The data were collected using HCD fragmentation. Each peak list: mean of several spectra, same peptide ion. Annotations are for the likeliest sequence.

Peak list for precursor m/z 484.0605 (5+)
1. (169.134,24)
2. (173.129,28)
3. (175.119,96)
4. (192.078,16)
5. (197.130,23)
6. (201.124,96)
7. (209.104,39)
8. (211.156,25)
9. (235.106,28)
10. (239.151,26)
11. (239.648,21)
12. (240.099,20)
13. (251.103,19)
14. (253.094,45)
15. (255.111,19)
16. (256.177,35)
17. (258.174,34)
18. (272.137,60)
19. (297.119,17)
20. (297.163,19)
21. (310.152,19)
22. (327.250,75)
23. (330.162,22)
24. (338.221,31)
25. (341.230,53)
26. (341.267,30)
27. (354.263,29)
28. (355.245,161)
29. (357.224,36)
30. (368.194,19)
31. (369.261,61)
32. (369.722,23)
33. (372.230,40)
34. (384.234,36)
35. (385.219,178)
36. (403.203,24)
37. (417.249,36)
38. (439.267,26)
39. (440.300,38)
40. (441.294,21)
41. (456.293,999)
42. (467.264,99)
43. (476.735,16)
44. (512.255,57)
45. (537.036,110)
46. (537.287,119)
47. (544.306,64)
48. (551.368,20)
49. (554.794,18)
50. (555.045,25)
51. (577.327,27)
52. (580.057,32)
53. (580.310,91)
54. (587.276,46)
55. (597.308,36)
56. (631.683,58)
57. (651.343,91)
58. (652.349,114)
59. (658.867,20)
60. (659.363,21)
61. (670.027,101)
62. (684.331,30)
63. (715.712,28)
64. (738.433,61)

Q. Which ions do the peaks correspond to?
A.
ion	m/z
a(2)	173.129
y(1)	175.119
b(2)	201.124
y(4)(2+)	258.174
y(6)(2+)	372.230
y(14)(3+)	544.306
y(15)(3+)	577.327
y(16)(3+)	631.683
y(11)(2+)	658.867
y(11)(2+) 13C	659.363
y(17)(3+)	670.027
y(18)(3+)	715.712

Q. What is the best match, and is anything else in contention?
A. VTAHDYVASRPVFTEVEAIRR
Match probability: 0.99

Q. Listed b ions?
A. b2.

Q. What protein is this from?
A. Allantoinase (allB, P77671), residues 206 to 226.

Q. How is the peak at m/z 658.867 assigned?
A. The ion y(11)(2+) gives the peak at m/z 658.867; it corresponds to the last 11 residues (PVFTEVEAIRR), charge 2+.